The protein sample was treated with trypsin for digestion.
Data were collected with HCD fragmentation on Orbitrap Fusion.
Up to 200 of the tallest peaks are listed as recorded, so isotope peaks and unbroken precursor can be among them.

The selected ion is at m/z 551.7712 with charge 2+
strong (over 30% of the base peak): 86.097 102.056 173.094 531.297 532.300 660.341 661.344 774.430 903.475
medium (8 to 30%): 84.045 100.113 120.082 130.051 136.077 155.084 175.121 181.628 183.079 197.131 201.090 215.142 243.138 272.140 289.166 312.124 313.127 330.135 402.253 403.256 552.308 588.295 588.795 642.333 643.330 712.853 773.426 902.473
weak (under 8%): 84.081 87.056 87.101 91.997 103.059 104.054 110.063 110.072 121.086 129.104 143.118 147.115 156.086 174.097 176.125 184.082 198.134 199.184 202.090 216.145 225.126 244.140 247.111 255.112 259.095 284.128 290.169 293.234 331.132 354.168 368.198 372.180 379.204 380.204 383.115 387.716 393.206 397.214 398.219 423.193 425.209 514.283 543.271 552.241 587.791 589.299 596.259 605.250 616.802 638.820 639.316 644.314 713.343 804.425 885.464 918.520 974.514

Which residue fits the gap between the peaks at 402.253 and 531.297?
Peak-to-peak difference 129.044; matches glutamate (E), residue mass 129.043.

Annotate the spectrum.
- 175.121: y1 +R
- 289.166: y2 +N
- 402.253: y3 +L
- 531.297: y4 +E
- 660.341: y5 +E
- 773.426: y6 +I
- 902.473: y7 +E
- 201.090: b2 +EA
- 330.135: b3 +E
- 272.140: y2-NH3
- 642.333: y5-H2O
- 183.079: b2-H2O
- 312.124: b3-H2O
- 425.209: b4-H2O
- 102.056: a1
- 173.094: a2
- 543.271: precursor-NH3++
- 215.142: internal EI-CO
- 225.126: internal EI-H2O
- 243.138: internal EI
- 259.095: internal EE
- 372.180: internal EIE
- 84.045: immonium E-H2O
- 86.097: immonium L/I
- 87.056: immonium N
- 87.101: immonium L/I 13C
- 103.059: a1 13C
- 174.097: a2 13C
- 176.125: y1 13C
- 184.082: b2-H2O 13C
- 216.145: internal EI-CO 13C
- 290.169: y2 13C
- 313.127: b3-H2O 13C
- 403.256: y3 13C

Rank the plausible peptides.
EAEIEELNR
Certainty: confident

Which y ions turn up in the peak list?
y1, y2, y3, y4, y5, y6 and y7.